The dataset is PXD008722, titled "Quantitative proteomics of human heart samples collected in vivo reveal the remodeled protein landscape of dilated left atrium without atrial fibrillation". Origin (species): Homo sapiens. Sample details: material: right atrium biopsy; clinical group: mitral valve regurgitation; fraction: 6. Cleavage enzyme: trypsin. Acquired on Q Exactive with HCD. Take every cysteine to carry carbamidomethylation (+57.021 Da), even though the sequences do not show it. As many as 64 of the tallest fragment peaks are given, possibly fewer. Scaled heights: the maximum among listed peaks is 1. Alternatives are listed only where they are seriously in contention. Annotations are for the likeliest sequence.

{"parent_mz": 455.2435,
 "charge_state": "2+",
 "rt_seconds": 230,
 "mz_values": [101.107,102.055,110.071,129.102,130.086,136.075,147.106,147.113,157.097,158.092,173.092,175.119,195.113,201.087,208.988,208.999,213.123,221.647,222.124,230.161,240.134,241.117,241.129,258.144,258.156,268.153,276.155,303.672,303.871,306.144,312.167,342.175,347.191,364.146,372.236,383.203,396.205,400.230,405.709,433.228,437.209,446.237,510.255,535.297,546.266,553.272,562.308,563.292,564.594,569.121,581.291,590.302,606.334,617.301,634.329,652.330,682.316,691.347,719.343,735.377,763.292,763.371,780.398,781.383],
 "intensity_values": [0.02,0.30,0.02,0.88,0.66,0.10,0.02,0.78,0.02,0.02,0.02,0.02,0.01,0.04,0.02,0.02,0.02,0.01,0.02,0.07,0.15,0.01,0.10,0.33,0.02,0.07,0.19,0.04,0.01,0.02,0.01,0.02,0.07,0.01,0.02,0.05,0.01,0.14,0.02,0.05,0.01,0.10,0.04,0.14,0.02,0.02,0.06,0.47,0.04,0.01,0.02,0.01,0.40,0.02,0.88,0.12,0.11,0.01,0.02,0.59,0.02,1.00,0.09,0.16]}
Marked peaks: [(147.113, "y1 +K"), (276.155, "y2 +E"), (347.191, "y3 +A"), (510.255, "y4 +Y"), (581.291, "y5 +A"), (652.330, "y6 +A"), (258.156, "b2 +TR"), (400.230, "b4 +AA"), (563.292, "b5 +Y"), (634.329, "b6 +A"), (763.371, "b7 +E"), (129.102, "y1-H2O"), (130.086, "y1-NH3"), (258.144, "y2-H2O"), (396.205, "y7-NH3++"), (241.129, "b2-NH3"), (312.167, "b3-NH3"), (383.203, "b4-NH3"), (546.266, "b5-NH3"), (617.301, "b6-NH3"), (230.161, "a2"), (372.236, "a4"), (535.297, "a5"), (606.334, "a6"), (735.377, "a7"), (446.237, "parent-H2O++"), (173.092, "int AE-CO"), (201.087, "int AE"), (306.144, "int AAY"), (364.146, "int YAE"), (101.107, "imm. K"), (102.055, "imm. E"), (136.075, "imm. Y")]
Match: TRAAYAEK (high)
Mods: none; Elemental formula: C39H64N12O13; Error: +1.0 ppm; Explained intensity: 87%; Bonds covered: 6 of 7; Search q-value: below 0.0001; Taxon: Homo sapiens; Observed mass: 908.472 Da; Order not shown by the fragments: T1-R2